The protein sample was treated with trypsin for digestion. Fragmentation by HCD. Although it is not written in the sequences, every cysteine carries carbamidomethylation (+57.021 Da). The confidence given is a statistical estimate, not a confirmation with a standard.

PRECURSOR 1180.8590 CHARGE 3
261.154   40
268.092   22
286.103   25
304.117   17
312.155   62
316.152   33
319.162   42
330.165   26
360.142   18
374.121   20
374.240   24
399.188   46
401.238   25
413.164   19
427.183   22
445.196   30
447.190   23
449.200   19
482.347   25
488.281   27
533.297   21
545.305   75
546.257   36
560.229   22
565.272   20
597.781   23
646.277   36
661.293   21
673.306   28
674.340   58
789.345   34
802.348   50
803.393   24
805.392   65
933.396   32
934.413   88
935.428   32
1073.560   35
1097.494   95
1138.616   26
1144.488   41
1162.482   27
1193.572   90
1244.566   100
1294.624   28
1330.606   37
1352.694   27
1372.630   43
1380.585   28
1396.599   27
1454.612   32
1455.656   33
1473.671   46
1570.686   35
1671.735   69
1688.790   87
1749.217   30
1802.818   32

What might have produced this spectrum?
ISEVEDEMQTFAEETITNTQFYEMEGNLNK (99%)

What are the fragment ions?
261.154 is y2 | 312.155 is b3-18 | 316.152 is int(SEV) | 330.165 is b3 | 360.142 is int(EET) | 374.121 is int(EDE) | 374.240 is y3 | 445.196 is int(SEVE) | 449.200 is int(TFAE) | 488.281 is y4 | 545.305 is y5 | 673.306 is b6 | 674.340 is y6 | 802.348 is b7 | 805.392 is y7 | 933.396 is b8 | 934.413 is y8 | 1097.494 is y9 | 1144.488 is b10-18 | 1162.482 is b10 | 1244.566 is y10 | 1372.630 is y11 | 1380.585 is b12 | 1455.656 is y12-18 | 1473.671 is y12 | 1570.686 is y13-17 | 1671.735 is y14-17 | 1688.790 is y14
Further peaks fit a co-eluting peptide: DTSLFPGYEVSGIVESFGAECTPGDYDLTIGDK [z=3] - 319.162 is y3 | 533.297 is y5 | 1193.572 is y11 | 1294.624 is y12